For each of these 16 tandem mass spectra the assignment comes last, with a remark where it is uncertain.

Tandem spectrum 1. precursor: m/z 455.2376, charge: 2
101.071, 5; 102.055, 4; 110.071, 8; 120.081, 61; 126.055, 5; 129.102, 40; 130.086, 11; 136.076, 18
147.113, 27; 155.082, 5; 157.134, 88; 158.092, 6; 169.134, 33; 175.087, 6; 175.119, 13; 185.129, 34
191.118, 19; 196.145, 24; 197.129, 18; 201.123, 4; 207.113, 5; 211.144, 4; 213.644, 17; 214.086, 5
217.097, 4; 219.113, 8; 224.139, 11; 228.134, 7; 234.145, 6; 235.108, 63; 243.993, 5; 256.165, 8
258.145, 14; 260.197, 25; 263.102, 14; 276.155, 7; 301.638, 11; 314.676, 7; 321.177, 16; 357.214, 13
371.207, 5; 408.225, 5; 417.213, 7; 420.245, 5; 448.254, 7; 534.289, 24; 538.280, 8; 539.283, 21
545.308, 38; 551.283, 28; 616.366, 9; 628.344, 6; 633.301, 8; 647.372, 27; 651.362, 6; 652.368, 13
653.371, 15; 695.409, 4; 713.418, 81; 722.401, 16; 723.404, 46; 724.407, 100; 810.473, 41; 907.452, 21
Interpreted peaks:
  147.113 y1 +K
  234.145 y2 +S
  321.177 y3 +S
  420.245 y4 +V
  534.289 y5 +N
  647.372 y6 +L
  263.102 b2 +DF
  129.102 y1-H2O
  130.086 y1-NH3
  235.108 a2
  120.081 Imm-F
Best match: DFLNVSSK (95%)
Mass error: +0.3 ppm | Observed mass: 908.461 Da

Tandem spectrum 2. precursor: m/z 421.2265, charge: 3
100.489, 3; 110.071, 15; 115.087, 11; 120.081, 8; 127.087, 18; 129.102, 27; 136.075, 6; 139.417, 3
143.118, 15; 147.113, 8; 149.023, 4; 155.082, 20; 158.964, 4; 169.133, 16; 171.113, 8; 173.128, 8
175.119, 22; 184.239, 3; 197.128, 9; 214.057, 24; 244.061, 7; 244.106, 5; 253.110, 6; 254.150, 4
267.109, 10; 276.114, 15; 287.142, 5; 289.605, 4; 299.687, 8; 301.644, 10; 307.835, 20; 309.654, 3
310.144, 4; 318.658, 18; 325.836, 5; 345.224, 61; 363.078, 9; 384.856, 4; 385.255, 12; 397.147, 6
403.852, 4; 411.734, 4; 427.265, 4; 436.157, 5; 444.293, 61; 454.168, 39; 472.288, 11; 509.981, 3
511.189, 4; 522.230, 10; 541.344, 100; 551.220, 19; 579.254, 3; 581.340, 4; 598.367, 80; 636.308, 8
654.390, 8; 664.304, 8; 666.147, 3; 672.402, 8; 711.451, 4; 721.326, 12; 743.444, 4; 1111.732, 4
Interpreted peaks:
  175.119 y1 +R
  345.224 y3 +GL
  444.293 y4 +V
  541.344 y5 +P
  598.367 y6 +G
  299.687 y6++
  711.451 y7 +I
  397.147 b4
  454.168 b5 +G
  551.220 b6 +P
  276.114 b6++
  664.304 b7 +I
  721.326 b8 +G
  427.265 y4-NH3
  581.340 y6-NH3
  436.157 b5-H2O
  267.109 b6-H2O++
  636.308 a7
  127.087 int GP-CO
  143.118 int IG-CO
  155.082 int GP
  169.133 int PV-CO
  171.113 int IG
  197.128 int PV
  254.150 int GPV
  110.071 Imm-H
Best match: SGHN(+0.98)GPIGPVGLR (95%)
Mass error: +0.1 ppm | Observed mass: 1260.658 Da

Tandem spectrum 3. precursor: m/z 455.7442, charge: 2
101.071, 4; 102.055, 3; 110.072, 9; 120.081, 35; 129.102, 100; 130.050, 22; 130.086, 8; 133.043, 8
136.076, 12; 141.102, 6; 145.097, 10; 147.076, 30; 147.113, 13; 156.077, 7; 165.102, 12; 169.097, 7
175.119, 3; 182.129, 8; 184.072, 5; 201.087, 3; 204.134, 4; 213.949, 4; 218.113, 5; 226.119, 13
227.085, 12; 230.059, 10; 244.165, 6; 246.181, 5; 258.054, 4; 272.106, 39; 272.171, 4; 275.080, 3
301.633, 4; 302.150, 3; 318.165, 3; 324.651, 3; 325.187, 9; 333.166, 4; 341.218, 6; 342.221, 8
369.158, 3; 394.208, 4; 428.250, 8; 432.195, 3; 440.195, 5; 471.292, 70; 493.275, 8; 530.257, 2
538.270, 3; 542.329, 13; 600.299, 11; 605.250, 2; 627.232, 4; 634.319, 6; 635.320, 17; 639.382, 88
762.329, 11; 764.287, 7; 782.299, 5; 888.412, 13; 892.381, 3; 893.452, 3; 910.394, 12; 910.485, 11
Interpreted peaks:
  147.113 y1 +K
  246.181 y2 +V
  471.292 y4 +PQ
  542.329 y5 +A
  639.382 y6 +P
  272.106 b2 +C(+39.99)K
  369.158 b3 +P
  440.195 b4 +A
  129.102 y1-H2O
  130.086 y1-NH3
  910.485 precursor
  325.187 int PQV
  394.208 int PAPQ
  493.275 int PAPQV
  101.071 Imm-Q
Best match: C(+39.99)KPAPQVK (75%)
Observed mass: 909.474 Da

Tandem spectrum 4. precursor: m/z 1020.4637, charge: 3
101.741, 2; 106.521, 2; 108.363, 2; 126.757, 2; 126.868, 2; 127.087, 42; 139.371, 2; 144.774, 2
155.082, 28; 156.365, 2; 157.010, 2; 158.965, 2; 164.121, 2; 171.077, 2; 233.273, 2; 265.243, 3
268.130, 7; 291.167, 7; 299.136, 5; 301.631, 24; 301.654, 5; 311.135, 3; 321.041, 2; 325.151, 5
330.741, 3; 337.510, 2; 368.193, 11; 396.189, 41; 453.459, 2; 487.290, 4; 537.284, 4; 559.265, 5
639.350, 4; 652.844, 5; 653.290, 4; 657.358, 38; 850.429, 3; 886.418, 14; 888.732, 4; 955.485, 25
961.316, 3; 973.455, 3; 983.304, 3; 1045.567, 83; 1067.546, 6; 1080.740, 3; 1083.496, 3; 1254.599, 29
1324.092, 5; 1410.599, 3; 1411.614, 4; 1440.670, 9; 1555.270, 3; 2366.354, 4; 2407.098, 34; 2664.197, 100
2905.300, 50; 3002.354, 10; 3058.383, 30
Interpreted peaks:
  291.167 y3 +GSK
  487.290 y5 +PV
  657.358 y7 +P(+15.99)G
  955.485 y10 +P(+15.99)GQ
  1254.599 y13 +P(+15.99)GE
  1440.670 y15 +GE
  1083.496 y22++
  2407.098 y25 +P(+15.99)GA
  2664.197 y28 +P(+15.99)GS
  2905.300 y31 +P(+15.99)GA
  3002.354 y32 +P
  155.082 b2 +GP
  268.130 b3 +P(+15.99)
  325.151 b4 +G
  396.189 b5 +A
  653.290 b8 +P(+15.99)GS
  1411.614 b16
  639.350 y7-H2O
  1324.092 y28-NH3++
  127.087 a2
  368.193 a5
  171.077 int P(+15.99)G
  299.136 int P(+15.99)GQ
Best match: GPP(+15.99)GAP(+15.99)GSP(+15.99)GAQGFQGHAGEP(+15.99)GEP(+15.99)GQP(+15.99)GPVGSK (40%)
Observed mass: 3058.369 Da

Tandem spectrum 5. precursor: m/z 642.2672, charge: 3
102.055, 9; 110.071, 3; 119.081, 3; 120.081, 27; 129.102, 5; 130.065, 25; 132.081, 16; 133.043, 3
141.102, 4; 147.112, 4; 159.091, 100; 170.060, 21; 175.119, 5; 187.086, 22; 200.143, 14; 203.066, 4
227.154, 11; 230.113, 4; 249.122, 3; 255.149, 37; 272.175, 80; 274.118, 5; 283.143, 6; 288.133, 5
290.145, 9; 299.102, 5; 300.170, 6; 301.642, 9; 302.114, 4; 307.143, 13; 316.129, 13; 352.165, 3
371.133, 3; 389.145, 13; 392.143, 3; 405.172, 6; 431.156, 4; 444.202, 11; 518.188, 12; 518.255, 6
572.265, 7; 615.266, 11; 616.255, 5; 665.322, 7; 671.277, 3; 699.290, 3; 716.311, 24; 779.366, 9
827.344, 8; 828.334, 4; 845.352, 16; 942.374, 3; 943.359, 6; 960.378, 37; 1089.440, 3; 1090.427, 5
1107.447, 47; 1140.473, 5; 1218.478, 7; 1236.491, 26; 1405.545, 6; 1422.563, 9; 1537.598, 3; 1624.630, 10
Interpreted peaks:
  147.112 y1 +K
  129.102 y1-H2O
  716.311 y6-H2O
  102.055 Imm-E
Best match: TEEGEEEGETVEEEAEK as its M+1 isotope (20%); EESFERSYSGDYSPDR as its M+1 isotope (15%)
Observed mass: 1923.780 Da (M+1 peak)

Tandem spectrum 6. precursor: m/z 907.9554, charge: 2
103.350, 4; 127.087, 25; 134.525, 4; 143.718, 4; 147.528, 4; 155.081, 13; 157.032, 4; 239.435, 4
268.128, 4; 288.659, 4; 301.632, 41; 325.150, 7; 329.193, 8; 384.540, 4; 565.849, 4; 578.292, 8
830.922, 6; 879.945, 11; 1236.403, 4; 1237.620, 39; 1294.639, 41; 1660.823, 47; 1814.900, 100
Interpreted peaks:
  329.193 y3 +PGR
  1237.620 y13
  1294.639 y14 +G
  1660.823 y18
  830.922 y18++
  155.081 b2 +GP
  268.128 b3 +P(+15.99)
  325.150 b4 +G
  578.292 b7 +PVG
  127.087 a2
  1814.900 precursor
Best match: GPP(+15.99)GPVGPP(+15.99)GLTGPSGEPGR (35%)
Observed mass: 1813.896 Da

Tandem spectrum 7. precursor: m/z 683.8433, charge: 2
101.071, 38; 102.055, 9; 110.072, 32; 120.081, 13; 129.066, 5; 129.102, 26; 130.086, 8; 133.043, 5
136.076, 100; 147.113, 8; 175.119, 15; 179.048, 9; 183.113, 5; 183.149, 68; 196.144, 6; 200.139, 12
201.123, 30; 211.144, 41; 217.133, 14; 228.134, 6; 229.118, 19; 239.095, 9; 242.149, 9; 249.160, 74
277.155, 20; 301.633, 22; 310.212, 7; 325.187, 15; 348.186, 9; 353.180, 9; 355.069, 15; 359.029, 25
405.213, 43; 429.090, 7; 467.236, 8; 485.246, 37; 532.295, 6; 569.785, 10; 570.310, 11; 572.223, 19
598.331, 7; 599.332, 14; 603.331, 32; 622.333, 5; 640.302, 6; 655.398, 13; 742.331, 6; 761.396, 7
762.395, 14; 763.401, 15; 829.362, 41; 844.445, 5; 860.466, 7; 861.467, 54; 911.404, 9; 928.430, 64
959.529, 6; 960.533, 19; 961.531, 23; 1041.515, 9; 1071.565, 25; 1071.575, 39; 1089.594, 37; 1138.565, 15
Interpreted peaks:
  179.048 y1 +C(+57.02)
  572.223 y4 +HQQ
  742.331 y6 +AV
  829.362 y7 +S
  928.430 y8 +V
  1041.515 y9 +I
  1138.565 y10 +P
  569.785 y10++
  229.118 b2 +VE
  911.404 y8-NH3
  201.123 a2
  310.212 int PIV
  101.071 Imm-Q
  102.055 Imm-E
  110.072 Imm-H
  133.043 Imm-C(cam)
Best match: VEPIVSAVHQQC(+57.02) (99%)
Mass error: +0.7 ppm | Protein: Kininogen 1 L homeolog precursor (kng1.L, Q5XKA7) | Observed mass: 1365.672 Da

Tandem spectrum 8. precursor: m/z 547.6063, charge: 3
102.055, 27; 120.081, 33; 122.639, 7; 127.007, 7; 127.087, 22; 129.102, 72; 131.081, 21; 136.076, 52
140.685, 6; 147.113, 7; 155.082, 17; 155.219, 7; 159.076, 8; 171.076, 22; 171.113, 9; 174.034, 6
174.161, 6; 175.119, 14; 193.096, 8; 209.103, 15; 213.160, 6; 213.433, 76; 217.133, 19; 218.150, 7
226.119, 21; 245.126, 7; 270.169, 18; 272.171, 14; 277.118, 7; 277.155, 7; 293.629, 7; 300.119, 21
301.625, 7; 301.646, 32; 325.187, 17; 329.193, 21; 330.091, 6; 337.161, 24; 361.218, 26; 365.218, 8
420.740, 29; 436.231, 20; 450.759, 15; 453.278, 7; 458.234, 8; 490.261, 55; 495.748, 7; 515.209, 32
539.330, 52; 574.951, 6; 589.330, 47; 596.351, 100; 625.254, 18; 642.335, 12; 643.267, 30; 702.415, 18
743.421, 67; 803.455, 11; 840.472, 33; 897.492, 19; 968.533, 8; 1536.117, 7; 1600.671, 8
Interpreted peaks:
  175.119 y1 +R
  272.171 y2 +P
  329.193 y3 +G
  539.330 y5 +PL
  270.169 y5++
  596.351 y6 +G
  743.421 y7 +F
  840.472 y8 +P
  420.740 y8++
  897.492 y9 +G
  968.533 y10 +A
  159.076 b2 +GT
  131.081 a2
  226.119 int AGP
  300.119 int P(+15.99)GE
  325.187 int GPLG
  365.218 int PLGP
  515.209 int P(+15.99)GESGA
  102.055 Imm-E
  120.081 Imm-F
Best match: GTP(+15.99)GESGAAGPFGPLGPR (70%)
Observed mass: 1639.797 Da

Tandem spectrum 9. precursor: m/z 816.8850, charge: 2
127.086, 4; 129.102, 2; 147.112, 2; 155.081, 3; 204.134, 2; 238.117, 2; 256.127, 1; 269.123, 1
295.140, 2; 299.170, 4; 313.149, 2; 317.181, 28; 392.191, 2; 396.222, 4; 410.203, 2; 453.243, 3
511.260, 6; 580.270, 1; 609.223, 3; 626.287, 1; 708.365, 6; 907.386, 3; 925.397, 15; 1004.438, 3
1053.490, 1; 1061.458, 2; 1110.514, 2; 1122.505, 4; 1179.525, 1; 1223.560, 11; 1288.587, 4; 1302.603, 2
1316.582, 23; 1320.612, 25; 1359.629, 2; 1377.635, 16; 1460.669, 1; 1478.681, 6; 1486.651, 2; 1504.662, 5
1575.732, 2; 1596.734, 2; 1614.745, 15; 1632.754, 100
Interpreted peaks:
  147.112 y1 +K
  204.134 y2 +G
  317.181 y3 +P(+15.99)
  511.260 y5 +GH
  626.287 y6 +D
  925.397 y9 +P(+15.99)GE
  1053.490 y10 +K
  1110.514 y11 +G
  1223.560 y12 +P(+15.99)
  1320.612 y13 +P
  1377.635 y14 +G
  1478.681 y15 +T
  1575.732 y16 +P
  155.081 b2 +GP
  256.127 b3 +T
  313.149 b4 +G
  410.203 b5 +P
  580.270 b7 +P(+15.99)G
  708.365 b8 +K
  1122.505 b12
  1179.525 b13 +G
  1316.582 b14 +H
  1486.651 b16 +P(+15.99)G
  129.102 y1-H2O
  299.170 y3-H2O
  907.386 y9-H2O
  1302.603 y13-H2O
  1359.629 y14-H2O
  1460.669 y15-H2O
  238.117 b3-H2O
  295.140 b4-H2O
  392.191 b5-H2O
  127.086 a2
  1288.587 a14
  1632.754 precursor
  396.222 int PP(+15.99)GK
  609.223 int P(+15.99)GEDGH
Best match: GPTGPP(+15.99)GKP(+15.99)GEDGHP(+15.99)GK (75%)
Observed mass: 1631.755 Da

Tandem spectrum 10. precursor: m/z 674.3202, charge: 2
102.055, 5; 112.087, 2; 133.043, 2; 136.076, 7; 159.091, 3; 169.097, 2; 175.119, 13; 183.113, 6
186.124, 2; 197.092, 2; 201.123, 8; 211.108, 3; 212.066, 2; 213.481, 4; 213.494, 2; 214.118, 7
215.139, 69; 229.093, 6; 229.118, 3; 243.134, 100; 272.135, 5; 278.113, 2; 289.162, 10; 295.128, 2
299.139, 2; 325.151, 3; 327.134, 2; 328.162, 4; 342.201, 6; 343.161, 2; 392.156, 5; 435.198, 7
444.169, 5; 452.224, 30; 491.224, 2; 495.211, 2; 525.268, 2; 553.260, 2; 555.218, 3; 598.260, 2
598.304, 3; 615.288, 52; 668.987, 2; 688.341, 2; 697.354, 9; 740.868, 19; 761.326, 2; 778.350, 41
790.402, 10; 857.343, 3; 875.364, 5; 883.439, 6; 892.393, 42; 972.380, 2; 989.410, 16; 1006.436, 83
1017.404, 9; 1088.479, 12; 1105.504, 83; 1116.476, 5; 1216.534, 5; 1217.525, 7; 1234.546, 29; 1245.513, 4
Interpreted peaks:
  175.119 y1 +R
  289.162 y2 +N
  452.224 y3 +Y
  615.288 y4 +Y
  778.350 y5 +Y
  892.393 y6 +N
  1006.436 y7 +N
  1105.504 y8 +V
  553.260 y8++
  1234.546 y9 +E
  243.134 b2 +IE
  342.201 b3 +V
  272.135 y2-NH3
  435.198 y3-NH3
  598.260 y4-NH3
  761.326 y5-NH3
  875.364 y6-NH3
  989.410 y7-NH3
  495.211 y7-NH3++
  1088.479 y8-NH3
  1216.534 y9-H2O
  1217.525 y9-NH3
  215.139 a2
  186.124 int VN-CO
  201.123 int EV-CO
  211.108 int EV-H2O
  214.118 int VN
  229.093 int NN
  229.118 int EV
  278.113 int NY
  299.139 int YY-CO
  325.151 int EVN-H2O
  327.134 int YY
  328.162 int VNN
  343.161 int EVN
  392.156 int NNY
  491.224 int VNNY
  555.218 int NNYY
  102.055 Imm-E
  112.087 Imm-R-NH3
  136.076 Imm-Y
Best match: IEVNNYYYNR (99%)
Mass error: +0.2 ppm | Observed mass: 1346.626 Da

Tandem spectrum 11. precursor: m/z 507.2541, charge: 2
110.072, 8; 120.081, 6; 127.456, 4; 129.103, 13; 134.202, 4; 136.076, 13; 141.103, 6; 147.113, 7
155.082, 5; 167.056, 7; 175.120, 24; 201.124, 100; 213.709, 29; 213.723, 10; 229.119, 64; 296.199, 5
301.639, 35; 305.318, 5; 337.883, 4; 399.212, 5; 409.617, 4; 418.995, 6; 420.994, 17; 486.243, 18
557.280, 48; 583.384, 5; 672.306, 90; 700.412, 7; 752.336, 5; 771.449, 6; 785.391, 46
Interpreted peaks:
  175.120 y1 +R
  399.212 y3 +SH
  486.243 y4 +S
  557.280 y5 +A
  672.306 y6 +D
  785.391 y7 +L
  229.119 b2 +DL
  201.124 a2
  110.072 Imm-H
Best match: DLLDASSHR (99%)
Mass error: -0.1 ppm | Observed mass: 1012.494 Da

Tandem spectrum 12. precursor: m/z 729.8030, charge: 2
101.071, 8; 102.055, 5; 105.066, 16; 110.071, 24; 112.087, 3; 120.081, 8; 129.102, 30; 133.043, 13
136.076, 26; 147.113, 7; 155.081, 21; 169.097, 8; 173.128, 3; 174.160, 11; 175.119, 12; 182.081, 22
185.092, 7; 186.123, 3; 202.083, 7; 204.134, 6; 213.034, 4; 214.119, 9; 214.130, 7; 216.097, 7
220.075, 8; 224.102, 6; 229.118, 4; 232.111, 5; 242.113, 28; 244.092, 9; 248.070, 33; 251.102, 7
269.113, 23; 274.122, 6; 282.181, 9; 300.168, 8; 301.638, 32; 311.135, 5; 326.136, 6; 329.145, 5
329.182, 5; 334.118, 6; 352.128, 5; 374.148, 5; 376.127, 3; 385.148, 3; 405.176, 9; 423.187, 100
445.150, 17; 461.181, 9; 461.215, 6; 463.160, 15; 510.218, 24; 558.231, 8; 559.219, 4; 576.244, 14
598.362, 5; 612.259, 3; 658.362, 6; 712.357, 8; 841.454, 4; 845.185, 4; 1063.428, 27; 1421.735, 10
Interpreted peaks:
  182.081 y1 +Y
  269.113 y2 +S
  326.136 y3 +G
  423.187 y4 +P
  510.218 y5 +S
  248.070 b2 +SC(+57.02)
  463.160 b4 +SQ
  576.244 b5 +I
  251.102 y2-H2O
  405.176 y4-H2O
  445.150 b4-H2O
  558.231 b5-H2O
  559.219 b5-NH3
  220.075 a2
  155.081 int PG
  185.092 int SP
  186.123 int VN-CO
  202.083 int NS
  214.119 int VN
  216.097 int SQ
  224.102 int SPG-H2O
  242.113 int SPG
  274.122 int IC(+57.02)
  329.145 int SPGS
  329.182 int SQI
  374.148 int C(+57.02)VN
  376.127 int C(+57.02)SQ
  461.181 int C(+57.02)VNS
  101.071 Imm-Q
  133.043 Imm-C(cam)
  136.076 Imm-Y
Best match: SC(+57.02)SQIC(+57.02)VNSPGSY (99%)
Mass error: -0.0 ppm | Protein: Vitamin K-dependent protein S (pros1.L, A0A8J0UCB6) | Observed mass: 1457.591 Da

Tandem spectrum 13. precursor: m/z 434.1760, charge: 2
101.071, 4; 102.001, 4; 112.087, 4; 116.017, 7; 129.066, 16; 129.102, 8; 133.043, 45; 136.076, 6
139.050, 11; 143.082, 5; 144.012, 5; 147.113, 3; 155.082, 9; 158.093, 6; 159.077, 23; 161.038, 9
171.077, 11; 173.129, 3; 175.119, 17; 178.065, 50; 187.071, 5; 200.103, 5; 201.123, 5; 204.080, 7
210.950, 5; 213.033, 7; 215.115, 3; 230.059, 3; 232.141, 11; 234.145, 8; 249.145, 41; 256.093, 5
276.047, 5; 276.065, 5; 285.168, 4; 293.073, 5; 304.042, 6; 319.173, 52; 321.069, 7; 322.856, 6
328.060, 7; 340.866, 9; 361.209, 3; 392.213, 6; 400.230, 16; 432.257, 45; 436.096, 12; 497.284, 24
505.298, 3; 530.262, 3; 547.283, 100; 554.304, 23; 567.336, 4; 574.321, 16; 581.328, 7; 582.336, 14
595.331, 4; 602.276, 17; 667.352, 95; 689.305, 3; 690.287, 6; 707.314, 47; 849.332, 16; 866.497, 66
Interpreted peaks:
  175.119 y1 +R
  232.141 y2 +G
  319.173 y3 +S
  432.257 y4 +I
  547.283 y5 +D
  707.314 y6 +C(+57.02)
  321.069 b2 +C(+57.02)C(+57.02)
  436.096 b3 +D
  158.093 y1-NH3
  215.115 y2-NH3
  530.262 y5-NH3
  689.305 y6-H2O
  690.287 y6-NH3
  133.043 a1
  293.073 a2
  112.087 Imm-R-NH3
Best match: C(+57.02)C(+57.02)DISGR (99%)
Mass error: -0.0 ppm | Observed mass: 866.337 Da

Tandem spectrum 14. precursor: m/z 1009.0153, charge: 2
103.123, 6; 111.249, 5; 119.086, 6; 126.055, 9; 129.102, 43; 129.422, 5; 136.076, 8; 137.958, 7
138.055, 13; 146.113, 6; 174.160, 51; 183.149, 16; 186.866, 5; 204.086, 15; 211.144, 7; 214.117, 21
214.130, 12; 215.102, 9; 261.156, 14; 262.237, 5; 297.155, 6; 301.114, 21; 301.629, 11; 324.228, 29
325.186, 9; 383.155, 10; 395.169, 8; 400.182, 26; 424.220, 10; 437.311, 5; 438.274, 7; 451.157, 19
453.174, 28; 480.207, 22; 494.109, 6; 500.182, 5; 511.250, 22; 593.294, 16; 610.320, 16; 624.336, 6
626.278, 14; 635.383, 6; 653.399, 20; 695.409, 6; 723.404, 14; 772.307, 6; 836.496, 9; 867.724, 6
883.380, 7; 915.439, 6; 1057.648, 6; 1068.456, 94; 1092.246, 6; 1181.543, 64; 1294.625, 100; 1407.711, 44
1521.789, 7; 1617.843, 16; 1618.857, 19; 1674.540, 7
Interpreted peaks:
  261.156 y3 +GGK
  424.220 y4 +Y
  511.250 y5 +S
  626.278 y6 +D
  883.380 y8 +EQ
  1068.456 y10 +GQ
  1181.543 y11 +I
  1294.625 y12 +I
  1407.711 y13 +I
  1617.843 y15 +PI
  215.102 b2 +VN(+0.98)
  400.182 b4 +AN
  610.320 b6 +PI
  723.404 b7 +I
  129.102 y1-H2O
  383.155 b4-NH3
  480.207 b5-NH3
  593.294 b6-NH3
  695.409 a7
  183.149 int PI-CO
  211.144 int PI
  301.114 int N(+0.98)AN
  324.228 int PII
  325.186 int NPI
  437.311 int PIII
  438.274 int NPII
  136.076 Imm-Y
  1618.857 y15 M+1
Best match: VN(+0.98)ANPIIIIGQEQDSYGGK (85%); VNAN(+0.98)PIIIIGQEQDSYGGK (10%)
Mass error: -0.2 ppm | Protein: Pentraxin family member (LOC108699321, A0A1L8FBB8) | Observed mass: 2016.016 Da

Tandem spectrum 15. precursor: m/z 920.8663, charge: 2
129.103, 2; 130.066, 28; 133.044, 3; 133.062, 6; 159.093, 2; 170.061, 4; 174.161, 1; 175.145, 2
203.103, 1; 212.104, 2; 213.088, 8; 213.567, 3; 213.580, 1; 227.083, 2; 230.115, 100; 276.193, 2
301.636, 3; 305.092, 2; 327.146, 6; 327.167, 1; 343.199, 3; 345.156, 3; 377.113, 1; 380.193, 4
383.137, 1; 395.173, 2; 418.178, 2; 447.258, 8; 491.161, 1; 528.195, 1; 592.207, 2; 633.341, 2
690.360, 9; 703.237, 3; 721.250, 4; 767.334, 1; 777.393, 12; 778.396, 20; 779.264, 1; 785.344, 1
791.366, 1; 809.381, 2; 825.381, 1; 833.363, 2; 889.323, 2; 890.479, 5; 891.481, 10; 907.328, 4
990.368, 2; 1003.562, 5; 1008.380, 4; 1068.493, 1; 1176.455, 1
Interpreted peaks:
  133.062 y1 +N
  230.115 y2 +P
  343.199 y3 +I
  833.363 y7
  491.161 b5
  592.207 b6 +T
  721.250 b7 +E
  907.328 b8 +W
  1008.380 b9 +T
  212.104 y2-H2O
  213.088 y2-NH3
  703.237 b7-H2O
  889.323 b8-H2O
  990.368 b9-H2O
  1176.455 b10-H2O
  305.092 int GSC(+57.02)
  327.146 int TWG-H2O
  345.156 int TWG
  377.113 int DC(+57.02)T
  418.178 int GSC(+57.02)I
  133.044 Imm-C(cam)
  159.093 Imm-W
Best match: GASDC(+57.02)TEWTWGSC(+57.02)IPN (99%)
Mass error: -0.6 ppm | Observed mass: 1839.718 Da

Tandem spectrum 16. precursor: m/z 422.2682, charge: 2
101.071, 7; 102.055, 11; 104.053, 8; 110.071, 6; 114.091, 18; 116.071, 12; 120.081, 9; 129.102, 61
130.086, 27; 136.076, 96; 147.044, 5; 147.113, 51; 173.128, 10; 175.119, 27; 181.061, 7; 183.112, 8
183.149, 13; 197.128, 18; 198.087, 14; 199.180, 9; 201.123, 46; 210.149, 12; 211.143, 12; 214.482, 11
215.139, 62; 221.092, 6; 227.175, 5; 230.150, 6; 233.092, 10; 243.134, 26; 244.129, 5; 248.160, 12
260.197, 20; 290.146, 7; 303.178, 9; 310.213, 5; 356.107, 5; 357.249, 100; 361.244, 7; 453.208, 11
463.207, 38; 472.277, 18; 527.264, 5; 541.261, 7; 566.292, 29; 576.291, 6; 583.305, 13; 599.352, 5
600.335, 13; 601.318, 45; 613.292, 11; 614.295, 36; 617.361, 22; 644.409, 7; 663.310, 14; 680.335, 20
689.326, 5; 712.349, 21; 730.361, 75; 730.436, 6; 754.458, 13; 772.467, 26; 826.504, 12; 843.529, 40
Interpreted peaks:
  147.113 y1 +K
  248.160 y2 +T
  361.244 y3 +L
  617.361 y5 +QQ
  227.175 b2 +LI
  129.102 y1-H2O
  130.086 y1-NH3
  230.150 y2-H2O
  472.277 y4-NH3
  599.352 y5-H2O
  600.335 y5-NH3
  199.180 a2
  843.529 precursor
  101.071 Imm-Q
Best match: LIQQLTK (85%)
Mass error: -0.8 ppm | Observed mass: 842.522 Da

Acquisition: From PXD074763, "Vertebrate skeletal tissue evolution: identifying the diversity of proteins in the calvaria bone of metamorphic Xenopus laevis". Sample species: Xenopus laevis. Proteolytic enzyme: trypsin. Data acquired on Q Exactive HF-X. Fragment peaks have been charge-reduced to 1+ wherever their charge could be determined.